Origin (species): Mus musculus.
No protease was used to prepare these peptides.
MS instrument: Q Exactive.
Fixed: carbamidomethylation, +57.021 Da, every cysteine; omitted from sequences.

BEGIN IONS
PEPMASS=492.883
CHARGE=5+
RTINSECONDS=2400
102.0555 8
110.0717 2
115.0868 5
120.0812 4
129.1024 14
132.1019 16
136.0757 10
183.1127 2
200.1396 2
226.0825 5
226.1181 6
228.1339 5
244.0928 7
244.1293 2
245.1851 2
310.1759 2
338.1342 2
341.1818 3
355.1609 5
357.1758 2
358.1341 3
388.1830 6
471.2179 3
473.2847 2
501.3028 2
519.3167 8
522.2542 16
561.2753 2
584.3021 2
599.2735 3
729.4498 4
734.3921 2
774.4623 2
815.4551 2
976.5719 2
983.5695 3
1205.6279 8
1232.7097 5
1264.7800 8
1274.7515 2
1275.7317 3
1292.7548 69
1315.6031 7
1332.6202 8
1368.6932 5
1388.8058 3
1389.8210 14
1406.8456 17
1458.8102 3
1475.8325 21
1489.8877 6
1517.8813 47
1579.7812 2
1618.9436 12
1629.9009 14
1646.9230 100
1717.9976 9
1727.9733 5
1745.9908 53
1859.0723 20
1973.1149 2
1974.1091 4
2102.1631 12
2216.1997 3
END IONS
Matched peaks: y1 = 132.1019, y2 = 245.1851, b4 = 519.3167, b6 = 729.4498, b12 = 1389.8210, b13 = 1517.8813, b14 = 1646.9230, b15 = 1745.9908, b16 = 1859.0723, b17 = 1973.1149, b18 = 2102.1631, b19 = 2216.1997, y5-H2O = 584.3021, b4-H2O = 501.3028, b11-H2O = 1274.7515, b11-NH3 = 1275.7317, b14-NH3 = 1629.9009, b14-NH3++ = 815.4551, b15-H2O = 1727.9733, a13 = 1489.8877, a15 = 1717.9976, internal LN-CO = 200.1396, internal NE-H2O = 226.0825, internal PQ = 226.1181, internal LN = 228.1339, internal NE = 244.0928, internal PQE = 355.1609, internal QEV = 357.1758, internal NEN = 358.1341, internal LNEN = 471.2179, immonium E = 102.0555, immonium H = 110.0717, b17 iso1 = 1974.1091
Proposed sequence: RPKHPIKHQGLPQEVLNENLL
Certainty: confident
Formula: C110H182N34O30; Intensity explained: 60%; Bonds covered: 11 of 20; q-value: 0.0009; Protein: Alpha-S1-casein (CSN1S1, P02662); Protein positions: 16-36; Precursor neutral mass: 2459.379 Da; Residues whose order the peaks leave open: R1-H4, P5-I6, K7-P12